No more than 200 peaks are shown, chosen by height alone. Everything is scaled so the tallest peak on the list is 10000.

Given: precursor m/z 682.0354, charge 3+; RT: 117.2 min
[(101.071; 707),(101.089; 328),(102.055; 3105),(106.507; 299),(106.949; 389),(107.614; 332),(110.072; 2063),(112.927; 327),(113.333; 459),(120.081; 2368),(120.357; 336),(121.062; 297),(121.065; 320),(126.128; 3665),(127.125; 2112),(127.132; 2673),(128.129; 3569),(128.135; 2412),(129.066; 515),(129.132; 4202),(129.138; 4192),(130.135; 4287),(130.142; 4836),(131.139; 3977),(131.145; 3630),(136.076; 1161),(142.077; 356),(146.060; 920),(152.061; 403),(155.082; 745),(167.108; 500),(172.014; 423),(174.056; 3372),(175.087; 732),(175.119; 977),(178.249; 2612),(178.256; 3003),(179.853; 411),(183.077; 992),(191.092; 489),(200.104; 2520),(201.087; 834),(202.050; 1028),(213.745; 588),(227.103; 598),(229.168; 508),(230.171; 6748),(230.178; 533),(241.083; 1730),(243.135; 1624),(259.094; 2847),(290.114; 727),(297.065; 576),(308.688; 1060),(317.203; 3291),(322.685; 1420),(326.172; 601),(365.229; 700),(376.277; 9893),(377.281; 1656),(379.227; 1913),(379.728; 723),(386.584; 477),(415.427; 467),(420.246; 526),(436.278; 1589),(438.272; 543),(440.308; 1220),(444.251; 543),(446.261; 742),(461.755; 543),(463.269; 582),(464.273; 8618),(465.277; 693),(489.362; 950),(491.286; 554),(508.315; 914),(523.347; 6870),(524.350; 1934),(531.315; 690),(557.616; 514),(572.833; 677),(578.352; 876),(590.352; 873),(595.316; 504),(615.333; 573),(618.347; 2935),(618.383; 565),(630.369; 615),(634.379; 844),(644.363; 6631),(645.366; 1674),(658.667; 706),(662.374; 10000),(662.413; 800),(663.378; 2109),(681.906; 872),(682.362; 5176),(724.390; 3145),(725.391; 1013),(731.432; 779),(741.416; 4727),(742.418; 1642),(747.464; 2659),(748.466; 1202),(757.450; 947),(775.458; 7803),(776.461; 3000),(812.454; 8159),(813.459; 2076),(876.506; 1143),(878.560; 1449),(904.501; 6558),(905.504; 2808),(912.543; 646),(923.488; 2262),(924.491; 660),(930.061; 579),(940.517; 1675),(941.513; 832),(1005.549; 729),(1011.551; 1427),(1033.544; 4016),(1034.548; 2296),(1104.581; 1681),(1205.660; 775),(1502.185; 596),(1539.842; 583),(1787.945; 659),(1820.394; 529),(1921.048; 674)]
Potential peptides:
1. (+229.16)-SFPTLEEAQAW(+31.99)FK(+229.16) (90%)
Mods: a TMT 6/10/11-plex tag on the N-terminus, dioxidation on W11 and a TMT 6/10/11-plex tag on K13 | Formula: C90[13C]8H144N18[15N]2O27 | Bonds covered: 11 of 12 | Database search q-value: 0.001 | Source protein: Ribonuclease H (Dhaf_2944, B8FYP4) | Protein positions: 40-52 | Taxon: Desulfitobacterium hafniense
What each peak is:
376.277: y1
523.347: y2
741.416: y3
812.454: y4
940.517: y5
1011.551: y6
317.203: b1
464.273: b2
662.374: b4
775.458: b5
904.501: b6
1033.544: b7
1104.581: b8
724.390: y3-NH3
923.488: y5-NH3
446.261: b2-H2O
644.363: b4-H2O
757.450: b5-H2O
436.278: a2
634.379: a4
747.464: a5
876.506: a6
1005.549: a7
183.077: internal EA-H2O
200.104: internal AQ
201.087: internal EA
241.083: internal EE-H2O
243.135: internal LE
259.094: internal EE
290.114: internal AW(+31.99)
101.071: immonium Q
102.055: immonium E
120.081: immonium F
230.171: whole tag
126.128: tag reporter
127.125: tag reporter
127.132: tag reporter
128.129: tag reporter
128.135: tag reporter
129.132: tag reporter
129.138: tag reporter
130.135: tag reporter
130.142: tag reporter
131.139: tag reporter
131.145: tag reporter
377.281: y1 M+1
465.277: b2 M+1
524.350: y2 M+1
645.366: b4-H2O M+1
663.378: b4 M+1
725.391: y3-NH3 M+1
742.418: y3 M+1
748.466: a5 M+1
776.461: b5 M+1
813.459: y4 M+1
905.504: b6 M+1
924.491: y5-NH3 M+1
941.513: y5 M+1
1034.548: b7 M+1

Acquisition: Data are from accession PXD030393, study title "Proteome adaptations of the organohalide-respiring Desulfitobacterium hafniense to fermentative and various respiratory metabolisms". Species: Desulfitobacterium hafniense DCB-2. Experimental condition: strain: DCB-2; material: cells; extract: OFF-Gel peptide fraction; fraction: 02. Digestion protease: trypsin. Instrument: Orbitrap Fusion Lumos (fragmentation by HCD).